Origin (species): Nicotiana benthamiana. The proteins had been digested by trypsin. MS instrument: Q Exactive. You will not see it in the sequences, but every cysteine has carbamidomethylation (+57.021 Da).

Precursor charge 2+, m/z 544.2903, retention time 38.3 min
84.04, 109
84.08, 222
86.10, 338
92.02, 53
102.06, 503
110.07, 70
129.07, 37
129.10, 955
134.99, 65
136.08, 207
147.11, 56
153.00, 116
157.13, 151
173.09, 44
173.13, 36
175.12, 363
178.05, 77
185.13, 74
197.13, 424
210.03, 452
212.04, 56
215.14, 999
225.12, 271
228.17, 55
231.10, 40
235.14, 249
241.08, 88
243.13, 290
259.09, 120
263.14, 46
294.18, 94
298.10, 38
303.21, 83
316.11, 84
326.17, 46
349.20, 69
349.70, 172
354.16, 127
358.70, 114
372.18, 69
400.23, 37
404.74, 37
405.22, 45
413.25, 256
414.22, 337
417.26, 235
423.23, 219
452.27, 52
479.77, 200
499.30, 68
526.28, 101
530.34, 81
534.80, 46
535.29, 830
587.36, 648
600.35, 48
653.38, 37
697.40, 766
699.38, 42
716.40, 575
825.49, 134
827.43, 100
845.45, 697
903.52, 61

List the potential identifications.
ELEEGINKR - 99%

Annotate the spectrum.
84.04: imm. E-H2O
84.08: imm. K-NH3
86.10: imm. L/I
102.06: a1
175.12: y1
215.14: a2
225.12: b2-H2O
231.10: int EE-CO
241.08: int EE-H2O
243.13: b2
259.09: int EE
294.18: y5 2+
298.10: int EEG-H2O
303.21: y2
316.11: int EEG
349.70: y6-H2O 2+
354.16: b3-H2O
358.70: y6 2+
372.18: b3
400.23: y3-NH3
413.25: int GINK
414.22: y7-H2O 2+
417.26: y3
423.23: y7 2+
479.77: y8 2+
530.34: y4
535.29: precursor-H2O 2+
587.36: y5
699.38: y6-NH3
716.40: y6
827.43: y7-H2O
845.45: y7

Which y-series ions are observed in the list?
y1, y2, y3, y4, y5, y6, y7 and y8.

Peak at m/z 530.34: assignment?
m/z 530.34 is due to y4, that is, the last 4 residues (INKR), charge 1+.

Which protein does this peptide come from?
Large ribosomal subunit protein uL29c (LOC104216702, A0A1U7VAR5, Nicotiana sylvestris), residues 122 to 130; number of other genes with the same peptide: 4.

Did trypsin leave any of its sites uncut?
1: after K8.